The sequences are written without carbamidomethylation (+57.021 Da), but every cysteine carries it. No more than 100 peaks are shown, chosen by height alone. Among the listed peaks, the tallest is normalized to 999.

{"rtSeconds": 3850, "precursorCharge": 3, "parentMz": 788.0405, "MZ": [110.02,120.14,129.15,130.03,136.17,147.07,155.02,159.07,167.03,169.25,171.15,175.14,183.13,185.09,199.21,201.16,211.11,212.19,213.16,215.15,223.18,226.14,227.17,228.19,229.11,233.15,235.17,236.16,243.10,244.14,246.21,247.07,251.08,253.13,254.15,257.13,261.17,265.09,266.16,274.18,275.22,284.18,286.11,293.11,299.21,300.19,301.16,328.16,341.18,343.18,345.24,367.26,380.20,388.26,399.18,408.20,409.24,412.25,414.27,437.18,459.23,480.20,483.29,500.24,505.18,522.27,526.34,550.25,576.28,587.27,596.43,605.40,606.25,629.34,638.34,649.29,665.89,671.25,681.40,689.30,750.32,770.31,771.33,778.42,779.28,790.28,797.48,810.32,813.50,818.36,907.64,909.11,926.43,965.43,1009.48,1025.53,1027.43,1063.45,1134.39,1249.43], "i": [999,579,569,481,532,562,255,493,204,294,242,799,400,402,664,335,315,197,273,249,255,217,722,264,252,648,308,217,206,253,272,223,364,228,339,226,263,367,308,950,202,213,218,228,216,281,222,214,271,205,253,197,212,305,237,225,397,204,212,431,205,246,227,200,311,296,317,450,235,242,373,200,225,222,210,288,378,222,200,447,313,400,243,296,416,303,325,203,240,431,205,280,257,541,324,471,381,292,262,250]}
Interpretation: EYIAAHQVDPSSVFEYHDVR
Estimated confidence: 0.99
Other possibilities: none found
Modifications: none
Calculated monoisotopic mass: 2361.1026 Da
Precursor mass error: -1.2 ppm
Explained intensity: 27%
Cleavages seen: 11 of 19
Organism: Salmonella phage
Measured neutral mass: 2361.100 Da
Peak assignments: 175.14: y1, 274.18: y2, 526.34: y4, 689.30: y5, 345.24: y5^2, 818.36: y6, 965.43: y7, 483.29: y7^2, 576.28: y9^2, 293.11: b2, 343.18: b6^2, 813.50: b7, 1027.43: b9, 606.25: b11^2, 257.13: y2-NH3, 459.23: b4-H2O, 1009.48: b9-H2O, 265.09: a2, 110.02: imm. H, 120.14: imm. F, 136.17: imm. Y

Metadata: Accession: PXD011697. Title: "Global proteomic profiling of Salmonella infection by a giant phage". The biological material was derived from Salmonella phage SPN3US. Sample conditions: material: cells; medium: M9CA medium with glucose. Digestion of the proteins employed trypsin. Run on Orbitrap Fusion Lumos. Expect fragment mass errors of up to 0.5 m/z.